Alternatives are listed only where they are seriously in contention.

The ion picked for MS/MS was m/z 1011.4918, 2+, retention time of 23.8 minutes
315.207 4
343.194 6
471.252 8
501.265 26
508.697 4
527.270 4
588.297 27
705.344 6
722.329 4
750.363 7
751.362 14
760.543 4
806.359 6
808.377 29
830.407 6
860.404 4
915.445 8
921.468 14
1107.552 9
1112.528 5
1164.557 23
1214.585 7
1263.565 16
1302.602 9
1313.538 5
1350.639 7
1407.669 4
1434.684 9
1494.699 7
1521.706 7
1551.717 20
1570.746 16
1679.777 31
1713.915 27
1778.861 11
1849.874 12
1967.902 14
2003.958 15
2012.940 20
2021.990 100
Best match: TAAVQGSGWGWLGYSPEQK (firm, 99%)
Molecular formula: C92H132N24O28; Theoretical neutral mass: 2020.9643 Da; From protein: Superoxide dismutase (P43SY_008693, A0AAD5M0Y3); Order not fixed by the main ion series: T1-A2, P16-K19
Interpreted peaks:
343.194 b4
471.252 b5
501.265 y4
588.297 y5
751.362 y6
808.377 y7
915.445 b10
921.468 y8
1107.552 y9
1164.557 y10
1214.585 b12
1350.639 y11
1407.669 y12
1434.684 b14
1494.699 y13
1521.706 b15
1551.717 y14
1679.777 y15
1778.861 y16
1849.874 y17

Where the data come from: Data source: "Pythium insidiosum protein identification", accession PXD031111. Species sampled: Pythium sp. PV So7. Experimental condition: strain: Pi-S; material: cell-free culture filtrate; medium: Sabouraud dextrose broth; time: 7 days; treatment: 37 °C (body temperature). The protease used was trypsin. Analysis was carried out on Bruker Daltonics micrOTOF series.